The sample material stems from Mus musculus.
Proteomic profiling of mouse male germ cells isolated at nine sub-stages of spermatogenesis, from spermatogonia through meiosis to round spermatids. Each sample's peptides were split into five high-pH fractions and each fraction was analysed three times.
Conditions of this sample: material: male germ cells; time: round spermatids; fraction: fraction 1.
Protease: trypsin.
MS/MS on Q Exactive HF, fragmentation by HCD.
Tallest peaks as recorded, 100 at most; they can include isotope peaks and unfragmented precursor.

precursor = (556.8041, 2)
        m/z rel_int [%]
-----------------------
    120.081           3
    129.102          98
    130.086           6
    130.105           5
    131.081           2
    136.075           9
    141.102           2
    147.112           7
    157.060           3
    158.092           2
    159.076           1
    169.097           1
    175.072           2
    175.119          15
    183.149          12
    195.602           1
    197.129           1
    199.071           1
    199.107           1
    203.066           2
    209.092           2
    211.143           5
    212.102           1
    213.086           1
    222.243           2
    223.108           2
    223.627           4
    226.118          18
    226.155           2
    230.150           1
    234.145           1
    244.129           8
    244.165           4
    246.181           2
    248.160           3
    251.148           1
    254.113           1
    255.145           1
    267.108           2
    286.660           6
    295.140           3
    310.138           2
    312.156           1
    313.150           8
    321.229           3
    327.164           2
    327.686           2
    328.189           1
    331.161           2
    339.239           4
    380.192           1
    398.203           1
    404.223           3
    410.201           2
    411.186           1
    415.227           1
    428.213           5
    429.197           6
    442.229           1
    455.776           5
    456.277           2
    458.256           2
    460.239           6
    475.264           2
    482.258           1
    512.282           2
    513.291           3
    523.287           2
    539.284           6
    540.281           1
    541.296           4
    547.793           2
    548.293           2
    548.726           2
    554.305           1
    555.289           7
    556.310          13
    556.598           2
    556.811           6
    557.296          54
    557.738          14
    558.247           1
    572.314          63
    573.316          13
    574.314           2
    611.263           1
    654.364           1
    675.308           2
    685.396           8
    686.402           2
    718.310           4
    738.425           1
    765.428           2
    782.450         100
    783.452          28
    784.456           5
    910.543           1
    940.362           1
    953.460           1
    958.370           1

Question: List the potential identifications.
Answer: SDKPIPAGTAR
Probability: 99%

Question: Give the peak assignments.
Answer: 131.08 -> int. GT-CO | 141.10 -> int. PA-CO | 158.09 -> y1-NH3 | 159.08 -> int. GT | 169.10 -> int. PA | 175.07 -> a2 | 175.12 -> y1 | 183.15 -> int. PI-CO | 203.07 -> b2 | 211.14 -> int. PI | 226.12 -> int. PAG | 226.16 -> int. KP | 244.13 -> int. DK | 286.66 -> y6(2+) | 313.15 -> b3-H2O | 327.16 -> int. PAGT | 331.16 -> b3 | 339.24 -> int. KPI | 398.20 -> int. PAGTA | 404.22 -> y4 | 410.20 -> b4-H2O | 411.19 -> b4-NH3 | 428.21 -> b4 | 455.78 -> y9(2+) | 456.28 -> y9(2+) 13C | 475.26 -> y5 | 513.29 -> y10(2+) | 523.29 -> b5-H2O | 541.30 -> b5 | 554.31 -> y6-H2O | 572.31 -> y6 | 573.32 -> y6 13C | 574.31 -> y6 13C2 | 685.40 -> y7 | 686.40 -> y7 13C | 765.43 -> y8-NH3 | 782.45 -> y8 | 783.45 -> y8 13C | 784.46 -> y8 13C2 | 910.54 -> y9

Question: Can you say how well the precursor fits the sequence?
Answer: Calculation gives m/z 556.8066, hence an error of -4.4 ppm.